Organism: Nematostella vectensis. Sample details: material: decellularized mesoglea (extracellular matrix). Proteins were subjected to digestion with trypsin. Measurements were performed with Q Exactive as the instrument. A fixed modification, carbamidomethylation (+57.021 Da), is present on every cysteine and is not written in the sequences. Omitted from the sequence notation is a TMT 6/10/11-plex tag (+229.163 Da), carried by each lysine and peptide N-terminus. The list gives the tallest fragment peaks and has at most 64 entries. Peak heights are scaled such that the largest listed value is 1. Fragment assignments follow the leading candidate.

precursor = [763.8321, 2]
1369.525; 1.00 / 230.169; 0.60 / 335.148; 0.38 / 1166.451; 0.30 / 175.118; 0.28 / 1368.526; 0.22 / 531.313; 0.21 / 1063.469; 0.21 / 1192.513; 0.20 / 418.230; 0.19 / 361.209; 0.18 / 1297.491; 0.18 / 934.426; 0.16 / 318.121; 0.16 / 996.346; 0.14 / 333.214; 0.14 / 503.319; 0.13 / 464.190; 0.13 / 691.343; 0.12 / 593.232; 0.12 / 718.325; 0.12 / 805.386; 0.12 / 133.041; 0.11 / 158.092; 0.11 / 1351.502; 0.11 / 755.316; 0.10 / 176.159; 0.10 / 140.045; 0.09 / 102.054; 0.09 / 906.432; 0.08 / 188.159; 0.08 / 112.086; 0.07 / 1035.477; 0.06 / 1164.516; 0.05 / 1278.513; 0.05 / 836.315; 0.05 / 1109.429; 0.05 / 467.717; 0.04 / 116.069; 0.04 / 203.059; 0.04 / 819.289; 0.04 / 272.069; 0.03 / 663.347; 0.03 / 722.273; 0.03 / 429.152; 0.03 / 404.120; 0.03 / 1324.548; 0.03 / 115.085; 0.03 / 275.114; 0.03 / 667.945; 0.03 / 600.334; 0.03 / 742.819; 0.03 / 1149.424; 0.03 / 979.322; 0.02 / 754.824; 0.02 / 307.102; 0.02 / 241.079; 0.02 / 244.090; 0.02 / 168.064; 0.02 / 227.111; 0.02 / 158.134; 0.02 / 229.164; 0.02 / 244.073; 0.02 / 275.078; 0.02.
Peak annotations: 175.12 = y1, 335.15 = y2, 464.19 = y3, 593.23 = y4, 722.27 = y5, 836.32 = y6, 996.35 = y7, 1109.43 = y8, 1166.45 = y9, 361.21 = b1, 418.23 = b2, 531.31 = b3, 691.34 = b4, 805.39 = b5, 934.43 = b6, 1063.47 = b7, 1192.51 = b8, 158.09 = y1-NH3, 318.12 = y2-NH3, 819.29 = y6-NH3, 979.32 = y7-NH3, 1149.42 = y9-NH3, 333.21 = a1, 503.32 = a3, 663.35 = a4, 906.43 = a6, 1035.48 = a7, 1164.52 = a8, 754.82 = precursor-H2O^2+, 755.32 = precursor-NH3^2+, 244.09 = int. NE, 275.08 = int. CN, 404.12 = int. CNE, 102.05 = Imm-E, 112.09 = Imm-R-NH3, 133.04 = Imm-C(cam), 230.17 = whole tag
Best hit: MGICNEEECR
Estimated probability: 0.99
Alternatives: none found
Modifications: only the fixed ones; Molecular formula: C56[13C]4H100N17[15N]O22S3; Monoisotopic mass: 1525.6526 Da; Error: -1.9 ppm; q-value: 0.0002